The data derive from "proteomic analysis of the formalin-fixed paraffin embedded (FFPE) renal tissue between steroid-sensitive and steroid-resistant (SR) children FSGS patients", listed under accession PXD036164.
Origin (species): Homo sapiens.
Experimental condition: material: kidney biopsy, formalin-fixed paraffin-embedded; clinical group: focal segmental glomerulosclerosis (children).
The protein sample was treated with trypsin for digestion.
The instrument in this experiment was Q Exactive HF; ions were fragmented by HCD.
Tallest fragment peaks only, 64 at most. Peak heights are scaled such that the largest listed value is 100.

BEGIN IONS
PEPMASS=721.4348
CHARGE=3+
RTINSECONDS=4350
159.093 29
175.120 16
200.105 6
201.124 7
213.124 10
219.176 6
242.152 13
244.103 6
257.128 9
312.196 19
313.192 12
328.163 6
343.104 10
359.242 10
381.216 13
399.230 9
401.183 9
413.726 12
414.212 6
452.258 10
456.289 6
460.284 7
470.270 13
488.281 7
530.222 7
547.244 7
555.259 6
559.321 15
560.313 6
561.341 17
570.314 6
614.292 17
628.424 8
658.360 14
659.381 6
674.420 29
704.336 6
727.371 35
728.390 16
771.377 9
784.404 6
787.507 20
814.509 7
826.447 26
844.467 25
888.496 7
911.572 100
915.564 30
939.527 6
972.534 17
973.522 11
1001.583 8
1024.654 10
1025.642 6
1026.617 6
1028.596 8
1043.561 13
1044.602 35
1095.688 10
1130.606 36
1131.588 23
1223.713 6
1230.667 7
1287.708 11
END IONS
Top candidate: [+57.0215]-AQASAQLVIQALPSVLINIR, probability 65%
Marked peaks: 175.120 y1 | 628.424 y5 | 814.509 y7 | 911.572 y8 | 456.289 y8^2+ | 1024.654 y9 | 1095.688 y10 | 257.128 b2 | 328.163 b3 | 614.292 b6 | 727.371 b7 | 826.447 b8 | 939.527 b9